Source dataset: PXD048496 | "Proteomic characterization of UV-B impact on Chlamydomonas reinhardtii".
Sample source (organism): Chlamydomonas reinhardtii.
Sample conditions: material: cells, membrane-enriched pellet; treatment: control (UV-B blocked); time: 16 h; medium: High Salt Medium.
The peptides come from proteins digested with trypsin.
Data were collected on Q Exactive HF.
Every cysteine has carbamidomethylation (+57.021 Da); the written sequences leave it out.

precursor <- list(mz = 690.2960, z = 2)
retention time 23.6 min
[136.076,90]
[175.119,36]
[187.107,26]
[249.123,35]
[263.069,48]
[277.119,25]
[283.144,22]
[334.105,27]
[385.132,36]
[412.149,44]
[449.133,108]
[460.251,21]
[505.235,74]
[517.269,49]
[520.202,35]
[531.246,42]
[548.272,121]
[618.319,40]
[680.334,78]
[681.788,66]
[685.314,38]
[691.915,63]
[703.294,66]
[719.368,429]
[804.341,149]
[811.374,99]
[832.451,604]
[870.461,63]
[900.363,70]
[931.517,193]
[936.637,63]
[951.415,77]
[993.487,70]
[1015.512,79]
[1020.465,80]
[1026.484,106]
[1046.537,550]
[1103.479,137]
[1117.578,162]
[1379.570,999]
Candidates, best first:
1) FEEYMYGTSPR | 90%
Mods: none
Elemental formula: C62H86N14O20S
Monoisotopic mass: 1378.5864 Da
Stretches of unproven order: F1-E2, E3-Y4, T8-P10
Labelled peaks:
y9	1103.479
y7	811.374
Imm-Y	136.076
y6	680.334
p-NH3^2+	681.788
y5	517.269
y1	175.119
a2	249.123
b2	277.119
y4	460.251
Apparently also in the isolation window: M(+15.99)DADVLTIENSR, charge 2, m/z 690.33; its peaks: b2 263.069, b3 334.105, b4 449.133, y4 505.235, y5 618.319, y6 719.368, y7 832.451, y8 931.517, y10 1117.578